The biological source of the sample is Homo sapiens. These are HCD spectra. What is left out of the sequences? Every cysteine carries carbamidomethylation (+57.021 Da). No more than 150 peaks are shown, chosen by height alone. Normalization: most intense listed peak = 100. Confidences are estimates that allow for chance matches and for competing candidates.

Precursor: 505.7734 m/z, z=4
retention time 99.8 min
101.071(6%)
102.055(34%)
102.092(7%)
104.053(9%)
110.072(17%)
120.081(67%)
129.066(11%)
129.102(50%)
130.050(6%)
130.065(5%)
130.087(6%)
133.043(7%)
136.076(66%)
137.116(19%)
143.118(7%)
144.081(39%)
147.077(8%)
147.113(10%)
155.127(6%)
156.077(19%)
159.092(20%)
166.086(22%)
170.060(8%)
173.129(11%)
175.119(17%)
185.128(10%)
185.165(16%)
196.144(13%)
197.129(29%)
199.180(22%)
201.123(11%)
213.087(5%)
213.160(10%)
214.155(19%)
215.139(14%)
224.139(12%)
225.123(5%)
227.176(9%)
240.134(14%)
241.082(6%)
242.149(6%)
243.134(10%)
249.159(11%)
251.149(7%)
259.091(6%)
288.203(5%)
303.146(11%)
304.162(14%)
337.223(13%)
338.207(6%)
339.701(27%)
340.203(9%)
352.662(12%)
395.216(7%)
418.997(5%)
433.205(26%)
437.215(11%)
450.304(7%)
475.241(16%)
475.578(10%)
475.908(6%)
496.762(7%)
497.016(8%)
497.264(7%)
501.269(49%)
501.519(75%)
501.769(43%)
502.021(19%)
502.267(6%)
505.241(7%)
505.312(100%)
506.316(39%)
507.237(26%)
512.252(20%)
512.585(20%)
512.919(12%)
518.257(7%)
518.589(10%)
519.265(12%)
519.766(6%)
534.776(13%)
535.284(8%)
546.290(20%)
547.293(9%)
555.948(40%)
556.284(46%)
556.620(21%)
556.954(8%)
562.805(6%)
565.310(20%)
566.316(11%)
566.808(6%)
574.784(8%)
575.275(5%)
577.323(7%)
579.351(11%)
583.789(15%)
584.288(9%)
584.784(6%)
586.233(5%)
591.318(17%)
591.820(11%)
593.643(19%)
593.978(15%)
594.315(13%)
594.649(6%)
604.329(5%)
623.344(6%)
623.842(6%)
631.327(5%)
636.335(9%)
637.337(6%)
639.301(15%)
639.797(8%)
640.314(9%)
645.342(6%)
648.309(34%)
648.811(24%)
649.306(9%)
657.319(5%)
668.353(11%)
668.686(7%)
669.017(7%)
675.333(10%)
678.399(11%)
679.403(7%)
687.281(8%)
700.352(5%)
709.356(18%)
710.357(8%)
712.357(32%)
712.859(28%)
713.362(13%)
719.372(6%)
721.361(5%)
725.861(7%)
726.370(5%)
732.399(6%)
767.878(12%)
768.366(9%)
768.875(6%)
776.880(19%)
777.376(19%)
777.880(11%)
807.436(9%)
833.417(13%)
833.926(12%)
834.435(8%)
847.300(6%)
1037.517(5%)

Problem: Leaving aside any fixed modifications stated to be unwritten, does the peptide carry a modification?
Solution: Modifications to report: none.

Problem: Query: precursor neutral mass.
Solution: First m/z − 1.00728, then × 4: 2019.064 Da.

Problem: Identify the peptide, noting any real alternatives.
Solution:
#1 QIILEKEETEELKRFD (confident)

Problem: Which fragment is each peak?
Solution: 437.215: y3, 565.310: y4, 678.399: y5, 339.701: y5^2, 807.436: y6, 1037.517: y8, 519.265: y8^2, 583.789: y9^2, 648.309: y10^2, 712.357: y11^2, 475.241: y11^3, 776.880: y12^2, 518.257: y12^3, 833.417: y13^2, 555.948: y13^3, 593.643: y14^3, 242.149: b2, 395.216: y6-H2O^2, 574.784: y9-H2O^2, 575.275: y9-NH3^2, 639.301: y10-H2O^2, 767.878: y12-H2O^2, 768.366: y12-NH3^2, 224.139: b2-H2O, 225.123: b2-NH3, 337.223: b3-H2O, 338.207: b3-NH3, 450.304: b4-H2O, 579.351: b5-H2O, 719.372: b12-H2O^2, 101.071: a1, 214.155: a2, 501.269: precursor-H2O^4, 501.519: precursor-NH3^4, 102.055: Imm-E, 120.081: Imm-F, 340.203: y5^2+i, 475.578: y11^3+i, 475.908: y11^3+2i, 501.769: precursor-NH3^4+i, 502.021: precursor-NH3^4+2i, 502.267: precursor-NH3^4+3i, 518.589: y12^3+i, 519.766: y8^2+i, 556.284: y13^3+i, 556.620: y13^3+2i, 556.954: y13^3+3i, 566.316: y4+i, 584.288: y9^2+i, 593.978: y14^3+i, 594.315: y14^3+2i, 594.649: y14^3+3i, 639.797: y10-H2O^2+i, 648.811: y10^2+i, 679.403: y5+i, 712.859: y11^2+i, 713.362: y11^2+2i, 777.376: y12^2+i, 777.880: y12^2+2i, 833.926: y13^2+i, 834.435: y13^2+2i

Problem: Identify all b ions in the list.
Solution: b2.

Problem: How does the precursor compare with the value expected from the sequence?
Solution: theoretical_mz=505.7704; error=+6.0 ppm.